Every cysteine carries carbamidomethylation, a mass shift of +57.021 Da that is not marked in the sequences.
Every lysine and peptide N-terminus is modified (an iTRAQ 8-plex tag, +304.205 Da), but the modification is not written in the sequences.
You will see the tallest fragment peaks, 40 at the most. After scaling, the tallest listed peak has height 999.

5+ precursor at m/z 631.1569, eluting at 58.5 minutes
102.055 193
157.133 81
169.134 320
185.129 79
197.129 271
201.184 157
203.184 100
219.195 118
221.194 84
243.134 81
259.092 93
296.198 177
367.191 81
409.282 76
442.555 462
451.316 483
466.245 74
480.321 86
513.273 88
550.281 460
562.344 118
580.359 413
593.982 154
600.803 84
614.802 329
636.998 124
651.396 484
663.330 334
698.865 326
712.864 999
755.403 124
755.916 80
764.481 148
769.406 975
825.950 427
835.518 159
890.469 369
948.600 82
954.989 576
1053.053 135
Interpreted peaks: 451.316: y1 +K; 580.359: y2 +E; 651.396: y3 +A; 764.481: y4 +L; 835.518: y5 +A; 948.600: y6 +L; 550.281: b6(2+); 367.191: b6(3+); 614.802: b7(2+) +E; 663.330: b8(2+) +P; 442.555: b8(3+); 712.864: b9(2+) +V; 769.406: b10(2+) +L; 513.273: b10(3+); 825.950: b11(2+) +L; 890.469: b12(2+) +E; 593.982: b12(3+); 954.989: b13(2+) +E; 636.998: b13(3+); 1053.053: b15(2+) +PV; 562.344: y2-H2O; 157.133: int LA-CO; 169.134: int PV-CO; 185.129: int LA; 197.129: int PV; 243.134: int LE; 259.092: int EE; 296.198: int PVV; 409.282: int PVVL; 480.321: int PVVLA; 102.055: imm(E)
Proposed peptide: AW[Dioxidation]RHPDEPVLLEEPVVLALAEK
Reliability: 85%
Also possible: other (prob. 15%)
Modifications: dioxidation on W2
Elemental formula: C130[13C]14H231N35[15N]2O41
Mass error: -1.8 ppm
Source protein: Aldo-keto reductase family 1 member A1 (Akr1a1, P51635)
Position in protein: 219-240
Observed mass: 3150.748 Da
Residues whose order the peaks leave open: A1-D6, P14-V15

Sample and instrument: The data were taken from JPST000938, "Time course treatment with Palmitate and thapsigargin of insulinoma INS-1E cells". Species sampled: Rattus rattus. Sample details: material: INS-1E insulinoma cells; strain: INS-1E. The enzyme used for digestion was trypsin. Run on LTQ Orbitrap Velos, fragmented with HCD.